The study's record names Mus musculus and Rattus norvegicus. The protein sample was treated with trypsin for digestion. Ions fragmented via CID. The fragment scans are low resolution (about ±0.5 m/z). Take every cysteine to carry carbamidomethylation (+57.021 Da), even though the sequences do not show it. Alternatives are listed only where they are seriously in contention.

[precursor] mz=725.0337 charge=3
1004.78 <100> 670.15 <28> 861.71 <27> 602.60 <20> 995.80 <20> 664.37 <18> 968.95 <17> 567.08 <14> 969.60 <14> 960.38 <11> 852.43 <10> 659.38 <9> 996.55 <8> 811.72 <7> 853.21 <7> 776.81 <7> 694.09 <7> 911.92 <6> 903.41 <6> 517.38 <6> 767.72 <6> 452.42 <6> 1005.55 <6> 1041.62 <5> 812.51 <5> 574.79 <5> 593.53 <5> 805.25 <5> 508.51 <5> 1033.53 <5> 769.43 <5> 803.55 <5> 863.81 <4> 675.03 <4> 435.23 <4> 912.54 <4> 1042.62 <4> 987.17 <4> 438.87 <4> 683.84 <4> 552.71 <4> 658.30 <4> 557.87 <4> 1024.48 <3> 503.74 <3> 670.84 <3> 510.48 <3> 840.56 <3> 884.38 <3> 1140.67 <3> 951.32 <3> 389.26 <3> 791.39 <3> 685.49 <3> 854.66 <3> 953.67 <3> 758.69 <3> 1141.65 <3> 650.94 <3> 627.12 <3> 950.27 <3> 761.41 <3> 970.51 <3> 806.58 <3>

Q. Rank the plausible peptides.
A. LTPHIDNLEVANSFAVTNAF
Chance of being right: 99%

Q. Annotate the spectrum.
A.
mz,ion
567.08,b10++
602.60,b11++
659.38,b12++ or b6-H2O
769.43,y7
791.39,b7
852.43,b16-H2O++
861.71,b16++
960.38,b18-H2O++ or b18-NH3++
968.95,b18++
995.80,b19-H2O++
1004.78,b19++
1033.53,b9
1041.62,y10
1042.62,y10 13C
1140.67,y11
1141.65,y11 13C

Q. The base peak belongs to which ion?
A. The peak at m/z 1004.78 belongs to b19++, i.e. the first 19 residues (LTPHIDNLEVANSFAVTNA), charge 2+.

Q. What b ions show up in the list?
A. b7, b9, b10, b11, b16, b18 and b19.

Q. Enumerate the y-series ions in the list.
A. y7, y10 and y11.

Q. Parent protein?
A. Glutamate receptor 2 (Gria2, P23819, Mus musculus), residues 58 to 77; number of other genes with the same peptide: 1.